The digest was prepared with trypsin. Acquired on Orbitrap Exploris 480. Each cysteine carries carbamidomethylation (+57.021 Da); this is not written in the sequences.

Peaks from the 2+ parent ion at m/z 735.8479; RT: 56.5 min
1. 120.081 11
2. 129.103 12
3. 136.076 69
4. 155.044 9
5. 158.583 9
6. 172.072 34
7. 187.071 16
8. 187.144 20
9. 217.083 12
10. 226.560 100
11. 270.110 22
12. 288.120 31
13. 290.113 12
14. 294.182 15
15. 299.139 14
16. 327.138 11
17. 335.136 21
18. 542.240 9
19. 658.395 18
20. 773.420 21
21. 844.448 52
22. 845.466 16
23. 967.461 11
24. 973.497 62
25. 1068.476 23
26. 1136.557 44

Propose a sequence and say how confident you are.
GNYYEADAAELVR [0.99]

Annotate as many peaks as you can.
136.076 is imm. Y | 155.044 is b2-NH3 | 172.072 is b2 | 187.071 is int(AD) | 335.136 is b3 | 658.395 is y6 | 773.420 is y7 | 844.448 is y8 | 973.497 is y9 | 1136.557 is y10

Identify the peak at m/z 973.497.
m/z 973.497 is y9: the last 9 residues (EADAAELVR), charge 1+.

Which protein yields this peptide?
Pkinase-domain-containing protein (DAEQUDRAFT_731973, A0A165LY07, Daedalea quercina), residues 212 to 224 (not unique: other genes encoding it, 1).

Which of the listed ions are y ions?
y6, y7, y8, y9 and y10.